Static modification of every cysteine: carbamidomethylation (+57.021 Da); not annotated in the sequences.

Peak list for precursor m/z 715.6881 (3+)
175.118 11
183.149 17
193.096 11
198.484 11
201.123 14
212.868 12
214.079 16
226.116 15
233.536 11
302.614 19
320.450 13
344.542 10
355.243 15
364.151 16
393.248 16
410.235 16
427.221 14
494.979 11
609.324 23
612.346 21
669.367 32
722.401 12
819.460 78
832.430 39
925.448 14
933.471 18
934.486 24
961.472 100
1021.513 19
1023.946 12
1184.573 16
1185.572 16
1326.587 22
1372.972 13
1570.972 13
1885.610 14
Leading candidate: VVRQEGYEYSDPITDFVK - 0.99
Chemical formula: C97H145N23O32 | Theoretical neutral mass: 2144.0426 Da | Precursor error: -0.1 ppm | Intensity explained: 68% | Bond coverage: 11 of 17 | Residues the ladder does not order: V1-R3, Q4-E5, T14-D15, F16-K18
Labelled peaks:
* 961.472 = b8
* 819.460 = y7
* 832.430 = b7
* 669.367 = b6
* 934.486 = y8
* 609.324 = y5
* 1326.587 = b11
* 612.346 = b5
* 1021.513 = y9
* 933.471 = a8
* 1185.572 = y10 isotope
* 393.248 = y3
* 364.151 = internal-TDF
* 410.235 = y7++
* 1184.573 = y10
* 355.243 = b3
* 427.221 = internal-DPIT
* 722.401 = y6

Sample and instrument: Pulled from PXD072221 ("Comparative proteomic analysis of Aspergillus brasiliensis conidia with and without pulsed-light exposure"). The sample under study is from Aspergillus brasiliensis CBS 101740. Sample conditions: strain: CBS 101740; material: conidia; treatment: untreated control; dose: 0 J/cm2. Enzyme used for proteolysis: trypsin. Spectra from Q Exactive HF.